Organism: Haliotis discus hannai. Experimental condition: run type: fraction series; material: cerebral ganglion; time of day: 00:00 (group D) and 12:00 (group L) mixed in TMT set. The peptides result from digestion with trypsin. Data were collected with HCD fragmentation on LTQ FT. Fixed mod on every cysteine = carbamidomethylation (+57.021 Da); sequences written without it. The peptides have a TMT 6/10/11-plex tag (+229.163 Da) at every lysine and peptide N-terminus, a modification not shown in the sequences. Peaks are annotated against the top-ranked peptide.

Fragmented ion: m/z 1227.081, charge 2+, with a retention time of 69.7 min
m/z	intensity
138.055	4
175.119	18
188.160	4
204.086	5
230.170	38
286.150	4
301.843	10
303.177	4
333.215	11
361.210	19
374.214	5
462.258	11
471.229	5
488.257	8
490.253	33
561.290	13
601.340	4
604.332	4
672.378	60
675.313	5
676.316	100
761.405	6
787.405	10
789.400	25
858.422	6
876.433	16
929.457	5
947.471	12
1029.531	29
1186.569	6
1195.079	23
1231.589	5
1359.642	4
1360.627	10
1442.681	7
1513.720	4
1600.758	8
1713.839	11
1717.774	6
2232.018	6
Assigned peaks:
  175.119 y1 +R
  303.177 y2 +Q
  374.214 y3 +A
  488.257 y4 +N
  601.340 y5 +I
  672.378 y6 +A
  787.405 y7 +D
  1029.531 y9 +LE
  1231.589 y11 +SD
  1359.642 y12 +Q
  361.210 b1 +M
  490.253 b2 +E
  561.290 b3 +A
  676.316 b4 +D
  789.400 b5 +I
  876.433 b6 +S
  947.471 b7 +A
  286.150 y2-NH3
  471.229 y4-NH3
  1442.681 y13-CH4SO
  1513.720 y14-CH4SO
  1600.758 y15-CH4SO
  1713.839 y16-CH4SO
  858.422 b6-H2O
  929.457 b7-H2O
  1360.627 b11-CH4SO
  1717.774 b14-CH4SO
  333.215 a1
  462.258 a2
  761.405 a5
  1195.079 parent-CH4SO(2+)
  230.170 intact tag
Sequences that fit:
1. MEADISAM(ox)QSDLEDAINAQR (firm)
Mods: oxidation on M8
Calculated monoisotopic mass: 2452.1413 Da
Intensity explained: 92%
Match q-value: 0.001
Protein match: Paramyosin (A0A286QYA2)
Order not fixed by the main ion series: S10-D11, L12-E13